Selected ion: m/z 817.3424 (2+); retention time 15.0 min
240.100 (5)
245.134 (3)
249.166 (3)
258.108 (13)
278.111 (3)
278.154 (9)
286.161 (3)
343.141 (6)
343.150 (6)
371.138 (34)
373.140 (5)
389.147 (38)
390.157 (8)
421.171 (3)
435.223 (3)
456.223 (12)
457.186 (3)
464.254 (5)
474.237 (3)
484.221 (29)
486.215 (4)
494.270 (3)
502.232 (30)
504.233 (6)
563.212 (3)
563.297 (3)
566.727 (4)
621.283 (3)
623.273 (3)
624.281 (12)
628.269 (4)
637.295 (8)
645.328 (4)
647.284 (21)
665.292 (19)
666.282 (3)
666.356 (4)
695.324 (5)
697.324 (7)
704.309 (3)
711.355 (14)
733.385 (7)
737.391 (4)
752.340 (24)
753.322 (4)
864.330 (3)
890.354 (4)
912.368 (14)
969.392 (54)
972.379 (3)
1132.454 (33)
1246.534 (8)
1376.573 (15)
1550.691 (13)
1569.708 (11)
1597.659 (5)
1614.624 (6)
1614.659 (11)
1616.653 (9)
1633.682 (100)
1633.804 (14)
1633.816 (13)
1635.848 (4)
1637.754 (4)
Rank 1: EQMLYGC[Carbamidomethyl]GAC[Carbamidomethyl]SVMK
Chance of being right: 99%
PTMs: carbamidomethylation on C7 and carbamidomethylation on C10
Calculated monoisotopic mass: 1632.6768 Da
Bonds covered: 10 of 13
Protein match: PfkB domain protein (Amuc_0075, B2ULD1)
Taxon: Akkermansia muciniphila
Observed mass: 1632.670 Da
Peak identities: 240.100 (b_2-H2O); 258.108 (b_2); 278.154 (y_2); 371.138 (b_3-H2O); 389.147 (b_3); 464.254 (y_4); 474.237 (a_4); 484.221 (b_4-H2O); 502.232 (b_4); 566.727 (y_10 2+); 623.273 (y_11 2+); 624.281 (y_5); 637.295 (a_5); 647.284 (b_5-H2O); 665.292 (b_5); 695.324 (y_6); 704.309 (b_6-H2O); 752.340 (y_7); 864.330 (b_7-H2O); 912.368 (y_8); 969.392 (y_9); 1132.454 (y_10); 1376.573 (y_12); 1633.682 (parent)

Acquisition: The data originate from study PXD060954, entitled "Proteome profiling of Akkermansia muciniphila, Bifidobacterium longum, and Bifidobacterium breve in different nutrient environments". The sample derives from Akkermansia muciniphila ATCC BAA-835. The study asks how glycans shape growth and protein expression of Akkermansia muciniphila, Bifidobacterium breve and Bifidobacterium longum in monoculture and pairwise co-culture. Cultures were grown anaerobically for 24 h in BHI base medium alone or with glucose + N-acetylglucosamine, mucin or arabinoxylan, with three biological replicates each, and analysed by label-free proteomics. Sample conditions: strain: ATCC BAA-835; treatment: monoculture; medium: BHI base medium; material: cell pellet; time: 24 h. Protease: trypsin. The instrument was timsTOF Pro.